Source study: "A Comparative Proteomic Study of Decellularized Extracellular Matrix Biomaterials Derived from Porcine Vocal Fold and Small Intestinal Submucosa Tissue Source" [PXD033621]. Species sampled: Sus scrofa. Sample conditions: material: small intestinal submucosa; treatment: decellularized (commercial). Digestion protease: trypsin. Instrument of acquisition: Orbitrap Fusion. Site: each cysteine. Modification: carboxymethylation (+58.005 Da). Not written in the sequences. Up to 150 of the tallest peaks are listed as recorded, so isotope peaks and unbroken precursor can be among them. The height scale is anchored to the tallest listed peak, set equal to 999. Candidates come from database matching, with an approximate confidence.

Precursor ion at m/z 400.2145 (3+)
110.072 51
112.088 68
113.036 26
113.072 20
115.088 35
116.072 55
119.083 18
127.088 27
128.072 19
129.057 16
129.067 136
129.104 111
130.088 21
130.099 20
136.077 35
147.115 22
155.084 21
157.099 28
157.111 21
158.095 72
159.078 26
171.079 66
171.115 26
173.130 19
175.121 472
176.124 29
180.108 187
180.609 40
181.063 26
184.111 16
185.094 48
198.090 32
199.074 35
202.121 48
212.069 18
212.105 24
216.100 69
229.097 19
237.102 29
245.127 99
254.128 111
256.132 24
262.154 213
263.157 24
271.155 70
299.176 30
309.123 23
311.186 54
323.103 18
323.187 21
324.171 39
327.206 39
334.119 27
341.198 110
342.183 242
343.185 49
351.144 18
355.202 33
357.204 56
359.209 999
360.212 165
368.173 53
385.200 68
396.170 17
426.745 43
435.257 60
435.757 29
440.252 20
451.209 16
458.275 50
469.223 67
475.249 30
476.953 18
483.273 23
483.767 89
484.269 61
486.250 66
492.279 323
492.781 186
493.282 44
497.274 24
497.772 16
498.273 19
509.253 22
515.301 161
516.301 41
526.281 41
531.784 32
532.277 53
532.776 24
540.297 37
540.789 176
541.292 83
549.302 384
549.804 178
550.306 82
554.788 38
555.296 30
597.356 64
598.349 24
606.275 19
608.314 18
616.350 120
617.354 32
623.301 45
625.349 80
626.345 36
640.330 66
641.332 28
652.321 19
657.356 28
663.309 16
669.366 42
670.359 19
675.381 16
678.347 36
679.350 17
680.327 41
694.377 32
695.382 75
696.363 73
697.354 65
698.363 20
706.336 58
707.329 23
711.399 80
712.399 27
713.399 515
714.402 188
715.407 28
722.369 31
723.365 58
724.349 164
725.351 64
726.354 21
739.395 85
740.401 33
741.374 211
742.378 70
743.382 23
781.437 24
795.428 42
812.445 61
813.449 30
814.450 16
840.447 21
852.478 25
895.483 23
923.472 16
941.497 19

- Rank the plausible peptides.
  * TNNRPTGVPSR [almost certain]

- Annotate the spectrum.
  112.088 is R-17 immonium, 129.104 is int. GV-28, 157.099 is int. GV, 157.111 is y1-18, 158.095 is y1-17, 159.078 is int. TG, 175.121 is y1, 176.124 is y1 isotope, 180.108 is y3(2+), 180.609 is y3(2+) isotope, 185.094 is int. PS, 198.090 is b2-18, 199.074 is b2-17, 216.100 is b2, 229.097 is int. NN, 245.127 is y2-17, 256.132 is int. PTG, 262.154 is y2, 263.157 is y2 isotope, 271.155 is int. NR, 341.198 is y3-18, 342.183 is y3-17, 343.185 is y3-17 isotope, 355.202 is int. PTGV, 357.204 is y7(2+), 359.209 is y3, 360.212 is y3 isotope, 385.200 is int. NNR, 426.745 is y8-17(2+), 435.257 is y8(2+), 435.757 is y8(2+) isotope, 458.275 is y4, 469.223 is b4-17, 483.273 is y9-18(2+), 483.767 is y9-17(2+), 484.269 is y9-17(2+) isotope, 486.250 is b4, 492.279 is y9(2+), 492.781 is y9(2+) isotope, 493.282 is y9(2+) 2nd isotope, 515.301 is y5, 516.301 is y5 isotope, 540.297 is y10-18(2+), 540.789 is y10-17(2+), 541.292 is y10-17(2+) isotope, 549.302 is y10(2+), 549.804 is y10(2+) isotope, 550.306 is y10(2+) 2nd isotope, 616.350 is y6, 617.354 is y6 isotope, 713.399 is y7, 714.402 is y7 isotope, 715.407 is y7 2nd isotope, 723.365 is b7-18, 724.349 is b7-17, 725.351 is b7-17 isotope, 726.354 is b7-17 2nd isotope, 741.374 is b7, 742.378 is b7 isotope, 743.382 is b7 2nd isotope, 812.445 is a8, 813.449 is a8 isotope, 814.450 is a8 2nd isotope, 840.447 is b8, 852.478 is y8-17

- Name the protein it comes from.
  Ig-like domain-containing protein (A0A4X1SNR4), residues 160 to 170; number of other genes with the same peptide: 13.

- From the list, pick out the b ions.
  b2, b4, b7 and b8.

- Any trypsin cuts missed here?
  No site was missed.